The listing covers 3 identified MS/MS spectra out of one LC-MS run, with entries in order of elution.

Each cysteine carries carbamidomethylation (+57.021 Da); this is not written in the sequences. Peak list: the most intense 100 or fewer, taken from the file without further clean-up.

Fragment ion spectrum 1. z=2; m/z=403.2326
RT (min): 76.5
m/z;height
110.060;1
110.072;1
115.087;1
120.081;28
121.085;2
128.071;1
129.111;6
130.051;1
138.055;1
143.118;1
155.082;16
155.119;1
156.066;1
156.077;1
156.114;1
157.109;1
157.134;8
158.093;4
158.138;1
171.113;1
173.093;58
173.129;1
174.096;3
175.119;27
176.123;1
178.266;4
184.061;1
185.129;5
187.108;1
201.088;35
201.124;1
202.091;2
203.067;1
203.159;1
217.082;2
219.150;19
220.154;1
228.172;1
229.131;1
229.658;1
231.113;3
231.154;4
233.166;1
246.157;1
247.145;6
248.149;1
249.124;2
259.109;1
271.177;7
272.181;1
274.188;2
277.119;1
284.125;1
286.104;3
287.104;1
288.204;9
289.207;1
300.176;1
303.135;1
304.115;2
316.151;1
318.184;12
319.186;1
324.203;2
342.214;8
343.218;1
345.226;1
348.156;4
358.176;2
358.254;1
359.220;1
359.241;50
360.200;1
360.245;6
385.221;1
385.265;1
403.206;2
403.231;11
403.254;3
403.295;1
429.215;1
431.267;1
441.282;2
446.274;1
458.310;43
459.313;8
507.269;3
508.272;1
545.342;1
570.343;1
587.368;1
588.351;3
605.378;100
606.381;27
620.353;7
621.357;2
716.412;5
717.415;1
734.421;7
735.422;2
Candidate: AEFVALR 99%
Chemical formula: C37H60N10O10; Precursor mass error: +1.6 ppm; From protein: Thiamine-phosphate pyrophosphorylase protein (thiEch, Q2K4F3); Protein's organism: Rhizobium etli
Explained peaks: 175.12 (y1), 288.20 (y2), 359.24 (y3), 458.31 (y4), 229.66 (y4++), 605.38 (y5), 734.42 (y6), 201.09 (b2), 348.16 (b3), 157.11 (y1-H2O), 158.09 (y1-NH3), 271.18 (y2-NH3), 342.21 (y3-NH3), 441.28 (y4-NH3), 588.35 (y5-NH3), 716.41 (y6-H2O), 429.22 (b4-H2O), 173.09 (a2), 403.23 (parent++), 143.12 (internal-VA-CO), 157.13 (internal-AL-CO), 171.11 (internal-VA), 185.13 (internal-AL), 219.15 (internal-FV-CO), 247.15 (internal-FV), 249.12 (internal-EF-CO), 259.11 (internal-EF-H2O), 277.12 (internal-EF), 318.18 (internal-FVA), 431.27 (internal-FVAL), 120.08 (F immonium), 121.09 (F immonium isotope), 158.14 (internal-AL-CO isotope), 174.10 (a2 isotope), 176.12 (y1 isotope), 202.09 (b2 isotope), 220.15 (internal-FV-CO isotope), 248.15 (internal-FV isotope), 272.18 (y2-NH3 isotope), 289.21 (y2 isotope), 319.19 (internal-FVA isotope), 343.22 (y3-NH3 isotope), 360.25 (y3 isotope), 459.31 (y4 isotope), 606.38 (y5 isotope), 717.42 (y6-H2O isotope), 735.42 (y6 isotope)

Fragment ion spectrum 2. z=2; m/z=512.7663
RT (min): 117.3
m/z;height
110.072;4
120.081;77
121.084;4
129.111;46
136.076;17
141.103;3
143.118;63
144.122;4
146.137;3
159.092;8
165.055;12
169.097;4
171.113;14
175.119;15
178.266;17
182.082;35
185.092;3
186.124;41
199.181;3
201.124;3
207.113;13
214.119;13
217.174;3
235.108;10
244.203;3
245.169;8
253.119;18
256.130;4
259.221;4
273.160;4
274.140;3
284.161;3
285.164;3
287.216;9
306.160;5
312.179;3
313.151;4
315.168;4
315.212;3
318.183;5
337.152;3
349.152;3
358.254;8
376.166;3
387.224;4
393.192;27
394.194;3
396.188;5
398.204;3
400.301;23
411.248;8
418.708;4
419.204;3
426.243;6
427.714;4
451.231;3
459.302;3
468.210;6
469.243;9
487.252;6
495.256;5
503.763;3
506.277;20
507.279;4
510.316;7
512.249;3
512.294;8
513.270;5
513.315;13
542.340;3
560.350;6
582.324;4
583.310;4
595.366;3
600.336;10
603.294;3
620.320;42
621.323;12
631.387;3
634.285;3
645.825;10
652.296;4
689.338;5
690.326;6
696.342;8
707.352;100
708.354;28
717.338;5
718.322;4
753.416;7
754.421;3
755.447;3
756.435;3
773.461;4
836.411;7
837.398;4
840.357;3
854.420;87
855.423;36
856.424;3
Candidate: GLFSNLSMR 99%
Chemical formula: C44H73N13O13S; Precursor mass error: +0.9 ppm; From protein: Probable aspartate aminotransferase protein (RHE_PF00273, Q2JZ23); Protein's organism: Rhizobium etli
Explained peaks: 175.12 (y1), 306.16 (y2), 393.19 (y3), 506.28 (y4), 620.32 (y5), 707.35 (y6), 854.42 (y7), 427.71 (y7++), 171.11 (b2), 318.18 (b3), 376.17 (y3-NH3), 603.29 (y5-NH3), 689.34 (y6-H2O), 690.33 (y6-NH3), 836.41 (y7-H2O), 837.40 (y7-NH3), 418.71 (y7-H2O++), 419.20 (y7-NH3++), 143.12 (a2), 503.76 (parent-H2O++), 201.12 (internal-LS), 207.11 (internal-FS-CO), 235.11 (internal-FS), 315.17 (internal-SNL), 349.15 (internal-FSN), 120.08 (F immonium), 121.08 (F immonium isotope), 144.12 (a2 isotope), 394.19 (y3 isotope), 507.28 (y4 isotope), 621.32 (y5 isotope), 708.35 (y6 isotope), 855.42 (y7 isotope), 856.42 (y7 2nd isotope)

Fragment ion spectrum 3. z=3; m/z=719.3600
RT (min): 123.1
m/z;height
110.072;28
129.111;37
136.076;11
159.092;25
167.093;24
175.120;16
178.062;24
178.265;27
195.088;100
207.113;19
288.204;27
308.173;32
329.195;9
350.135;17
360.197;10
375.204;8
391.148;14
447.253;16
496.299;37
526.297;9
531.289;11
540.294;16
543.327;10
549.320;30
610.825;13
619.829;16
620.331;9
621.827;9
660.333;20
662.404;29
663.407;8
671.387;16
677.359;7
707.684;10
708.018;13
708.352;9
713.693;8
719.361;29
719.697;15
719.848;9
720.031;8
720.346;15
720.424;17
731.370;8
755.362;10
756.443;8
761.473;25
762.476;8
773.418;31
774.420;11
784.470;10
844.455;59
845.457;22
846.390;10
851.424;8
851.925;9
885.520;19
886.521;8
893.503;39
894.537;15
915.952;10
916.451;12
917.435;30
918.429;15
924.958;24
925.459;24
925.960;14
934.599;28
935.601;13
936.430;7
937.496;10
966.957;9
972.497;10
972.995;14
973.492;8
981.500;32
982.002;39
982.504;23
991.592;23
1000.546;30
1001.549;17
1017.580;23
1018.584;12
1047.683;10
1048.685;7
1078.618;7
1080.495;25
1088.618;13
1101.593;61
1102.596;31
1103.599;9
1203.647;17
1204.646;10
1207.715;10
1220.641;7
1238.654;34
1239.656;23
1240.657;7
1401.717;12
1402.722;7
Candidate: GHLFNWYHTDTLQTLGPR 99%
Chemical formula: C99H142N28O27; Precursor mass error: -0.8 ppm; From protein: Beta-1,2-glucan production associated transmembrane protein (ndvB, Q2K345); Protein's organism: Rhizobium etli
Explained peaks: 175.12 (y1), 329.20 (y3), 543.33 (y5), 671.39 (y6), 784.47 (y7), 885.52 (y8), 1000.55 (y9), 1101.59 (y10), 1238.65 (y11), 619.83 (y11++), 1401.72 (y12), 851.42 (y14++), 924.96 (y15++), 981.50 (y16++), 195.09 (b2), 308.17 (b3), 755.36 (b6), 526.30 (y5-NH3), 1220.64 (y11-H2O), 610.83 (y11-H2O++), 915.95 (y15-H2O++), 916.45 (y15-NH3++), 972.50 (y16-H2O++), 973.00 (y16-NH3++), 167.09 (a2), 713.69 (parent-NH3+++), 719.36 (parent+++), 375.20 (internal-LFN), 110.07 (H immonium), 136.08 (Y immonium), 159.09 (W immonium), 620.33 (y11++ isotope), 719.70 (parent+++ isotope), 720.03 (parent+++ 2nd isotope), 851.93 (y14++ isotope), 886.52 (y8 isotope), 925.46 (y15++ isotope), 925.96 (y15++ 2nd isotope), 973.49 (y16-NH3++ isotope), 982.00 (y16++ isotope), 982.50 (y16++ 2nd isotope), 1001.55 (y9 isotope), 1102.60 (y10 isotope), 1103.60 (y10 2nd isotope), 1239.66 (y11 isotope), 1240.66 (y11 2nd isotope), 1402.72 (y12 isotope)

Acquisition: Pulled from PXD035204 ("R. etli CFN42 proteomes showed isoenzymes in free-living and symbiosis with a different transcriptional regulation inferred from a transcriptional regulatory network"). Biological source: Rhizobium etli CFN 42. Sample details: strain: CFN42; material: free-living cells; setting: free-living culture; time: 6 h growth; medium: minimal medium with ammonium chloride and succinate. The proteins were cleaved with trypsin. Instrument: LTQ; fragmentation: HCD.